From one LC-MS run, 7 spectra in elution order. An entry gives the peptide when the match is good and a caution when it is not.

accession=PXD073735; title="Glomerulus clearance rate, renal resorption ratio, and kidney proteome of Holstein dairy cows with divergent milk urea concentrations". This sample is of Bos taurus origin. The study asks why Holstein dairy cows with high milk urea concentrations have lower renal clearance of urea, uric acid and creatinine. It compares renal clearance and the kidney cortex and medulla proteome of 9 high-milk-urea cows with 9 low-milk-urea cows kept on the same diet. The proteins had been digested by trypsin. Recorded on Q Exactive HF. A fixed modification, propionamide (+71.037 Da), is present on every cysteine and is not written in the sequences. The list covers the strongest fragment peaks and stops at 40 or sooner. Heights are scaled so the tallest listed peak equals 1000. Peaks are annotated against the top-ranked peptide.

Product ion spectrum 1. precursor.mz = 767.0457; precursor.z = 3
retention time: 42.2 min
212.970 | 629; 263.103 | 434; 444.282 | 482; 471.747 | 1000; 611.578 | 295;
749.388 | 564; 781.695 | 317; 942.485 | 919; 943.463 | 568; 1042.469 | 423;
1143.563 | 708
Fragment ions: 444.282 -> y4, 942.485 -> y9, 471.747 -> y9++, 1143.563 -> y12 +GGS, 1042.469 -> b10
Candidates, best first:
#1 EKANQEGADVLGGSPQDSAPSLK at M+1 (weak)

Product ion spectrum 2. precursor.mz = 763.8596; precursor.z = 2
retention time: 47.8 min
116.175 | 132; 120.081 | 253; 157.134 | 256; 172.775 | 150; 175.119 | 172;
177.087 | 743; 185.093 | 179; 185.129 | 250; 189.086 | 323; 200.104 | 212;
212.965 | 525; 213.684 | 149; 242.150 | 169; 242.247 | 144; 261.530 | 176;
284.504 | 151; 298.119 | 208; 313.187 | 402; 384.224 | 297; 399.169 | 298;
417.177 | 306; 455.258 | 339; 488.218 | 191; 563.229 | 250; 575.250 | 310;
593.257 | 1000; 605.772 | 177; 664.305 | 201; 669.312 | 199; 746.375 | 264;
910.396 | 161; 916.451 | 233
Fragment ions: 177.087 -> y2 +SA, 593.257 -> y6, 664.305 -> y7 +A, 185.129 -> b2 +AL, 313.187 -> b3 +Q, 384.224 -> b4 +A, 455.258 -> b5 +A, 575.250 -> y6-H2O, 916.451 -> b10-H2O, 157.134 -> a2, 185.093 -> int PS, 189.086 -> int TS, 200.104 -> int QA, 242.150 -> int LQ, 417.177 -> int PSMT
Candidates, best first:
#1 ALQAAYGTSAPSMTSA (strong)

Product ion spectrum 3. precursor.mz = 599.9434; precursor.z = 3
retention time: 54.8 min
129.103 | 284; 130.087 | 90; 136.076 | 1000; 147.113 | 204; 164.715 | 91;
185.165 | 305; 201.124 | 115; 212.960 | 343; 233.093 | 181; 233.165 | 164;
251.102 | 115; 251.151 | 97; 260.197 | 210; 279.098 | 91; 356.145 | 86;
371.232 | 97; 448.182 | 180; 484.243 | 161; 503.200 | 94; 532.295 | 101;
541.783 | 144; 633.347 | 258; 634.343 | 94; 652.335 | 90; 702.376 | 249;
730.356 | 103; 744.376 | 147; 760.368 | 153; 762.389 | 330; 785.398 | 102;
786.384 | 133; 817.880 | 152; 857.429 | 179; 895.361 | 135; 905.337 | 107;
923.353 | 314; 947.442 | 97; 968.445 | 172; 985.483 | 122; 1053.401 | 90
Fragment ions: 147.113 -> y1 +K, 260.197 -> y2 +L, 532.295 -> y4 +E[Methyl]E, 633.347 -> y5 +T, 762.389 -> y6 +E, 652.335 -> y11++, 760.368 -> y13++ +TD, 817.880 -> y14++ +D, 279.098 -> b2 +YD, 923.353 -> b8, 129.103 -> y1-H2O, 130.087 -> y1-NH3, 371.232 -> y3-H2O, 744.376 -> y6-H2O, 905.337 -> b8-H2O, 251.102 -> a2, 895.361 -> a8, 503.200 -> int ETE[Methyl]E, 136.076 -> imm. Y
Candidates, best first:
#1 YDTDHSGFIETE[Methyl]ELK (moderate)
#2 YDTDHSGFIETEE[Methyl]LK (very weak)
These differ only in where the modification sits.

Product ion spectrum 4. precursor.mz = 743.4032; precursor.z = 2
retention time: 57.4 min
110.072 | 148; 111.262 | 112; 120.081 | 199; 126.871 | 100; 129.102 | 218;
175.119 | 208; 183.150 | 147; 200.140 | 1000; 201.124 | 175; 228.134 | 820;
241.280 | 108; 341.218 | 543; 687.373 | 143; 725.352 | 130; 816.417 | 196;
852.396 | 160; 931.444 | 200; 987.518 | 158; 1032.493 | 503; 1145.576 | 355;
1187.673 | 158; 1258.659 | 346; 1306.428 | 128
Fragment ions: 175.119 -> y1 +R, 687.373 -> y6, 816.417 -> y7 +E, 931.444 -> y8 +N[Deamidated], 1032.493 -> y9 +T, 1145.576 -> y10 +L, 1258.659 -> y11 +L, 228.134 -> b2 +NI, 341.218 -> b3 +L, 200.140 -> a2
Candidates, best first:
#1 NILLTN[Deamidated]EQLEAAR (very strong)

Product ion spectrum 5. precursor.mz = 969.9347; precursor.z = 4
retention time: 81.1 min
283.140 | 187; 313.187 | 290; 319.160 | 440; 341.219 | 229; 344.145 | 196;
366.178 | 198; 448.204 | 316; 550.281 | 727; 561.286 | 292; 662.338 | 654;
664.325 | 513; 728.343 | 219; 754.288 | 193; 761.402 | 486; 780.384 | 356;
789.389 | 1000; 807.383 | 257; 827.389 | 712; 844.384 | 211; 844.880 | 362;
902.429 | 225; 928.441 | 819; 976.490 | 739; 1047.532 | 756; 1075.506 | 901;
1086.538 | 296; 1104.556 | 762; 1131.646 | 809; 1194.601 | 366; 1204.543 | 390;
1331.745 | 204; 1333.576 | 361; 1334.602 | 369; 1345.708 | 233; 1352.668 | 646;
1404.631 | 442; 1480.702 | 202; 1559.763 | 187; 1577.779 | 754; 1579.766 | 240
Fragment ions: 319.160 -> y3 +GDK, 448.204 -> y4 +E, 561.286 -> y5 +L, 662.338 -> y6 +T, 761.402 -> y7 +V, 976.490 -> y9 +SQ, 1047.532 -> y10 +A, 1194.601 -> y11 +F, 1352.668 -> y13 +GT, 1577.779 -> y15 +PQ, 789.389 -> y15++, 313.187 -> b3 +QAI, 1559.763 -> y15-H2O, 780.384 -> y15-H2O++, 283.140 -> int PQG, 344.145 -> int IDD
Candidates, best first:
#1 QAIDDDCNQTGQM[Oxidation]TAGFLDWPQGTFASQVTLEGDK at M+2 (moderate)

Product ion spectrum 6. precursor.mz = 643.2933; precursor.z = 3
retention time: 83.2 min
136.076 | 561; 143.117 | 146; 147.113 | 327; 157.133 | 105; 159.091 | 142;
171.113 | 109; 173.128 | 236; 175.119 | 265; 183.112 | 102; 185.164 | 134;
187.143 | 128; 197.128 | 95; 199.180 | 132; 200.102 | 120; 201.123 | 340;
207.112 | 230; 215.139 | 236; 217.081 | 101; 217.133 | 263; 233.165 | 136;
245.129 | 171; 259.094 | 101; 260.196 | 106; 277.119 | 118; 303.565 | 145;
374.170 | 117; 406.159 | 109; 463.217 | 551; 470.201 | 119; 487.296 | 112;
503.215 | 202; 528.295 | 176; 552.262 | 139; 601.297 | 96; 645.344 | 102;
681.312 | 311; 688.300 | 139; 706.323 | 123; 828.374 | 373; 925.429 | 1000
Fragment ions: 147.113 -> y1 +K, 552.262 -> y4 +EFE, 681.312 -> y5 +E, 828.374 -> y6 +F, 925.429 -> y7 +P, 463.217 -> y7++, 706.323 -> b6-H2O, 207.112 -> a2, 374.170 -> int PFE, 406.159 -> int FEE, 503.215 -> int PFEE
Candidates, best first:
#1 SFTCTLFMPFEEFEK at M+1 (strong)

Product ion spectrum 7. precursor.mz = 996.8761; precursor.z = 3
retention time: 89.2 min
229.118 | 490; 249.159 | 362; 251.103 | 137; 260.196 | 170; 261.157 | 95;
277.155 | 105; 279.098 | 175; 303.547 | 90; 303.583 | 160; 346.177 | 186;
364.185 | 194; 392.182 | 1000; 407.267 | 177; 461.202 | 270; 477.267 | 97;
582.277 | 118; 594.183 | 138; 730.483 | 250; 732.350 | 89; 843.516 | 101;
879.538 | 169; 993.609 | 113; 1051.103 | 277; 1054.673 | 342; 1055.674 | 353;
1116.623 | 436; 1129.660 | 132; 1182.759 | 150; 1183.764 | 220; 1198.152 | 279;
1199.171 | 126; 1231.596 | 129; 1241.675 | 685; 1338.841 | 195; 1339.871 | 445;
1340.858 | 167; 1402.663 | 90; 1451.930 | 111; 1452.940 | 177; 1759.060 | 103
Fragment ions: 260.196 -> y2 +IK, 407.267 -> y3 +F, 730.483 -> y6 +PLL, 1054.673 -> y9 +PNI, 1182.759 -> y10 +K, 1338.841 -> y12 +GV, 1451.930 -> y13 +I, 843.516 -> y15++ +SF, 229.118 -> b2 +ID, 392.182 -> b3 +Y, 364.185 -> a3, 1055.674 -> y9 M+1, 1183.764 -> y10 M+1, 1452.940 -> y13 M+1
Candidates, best first:
#1 IDYISYMDDLASFIGVKPNIPLLFIK at M+3 (strong)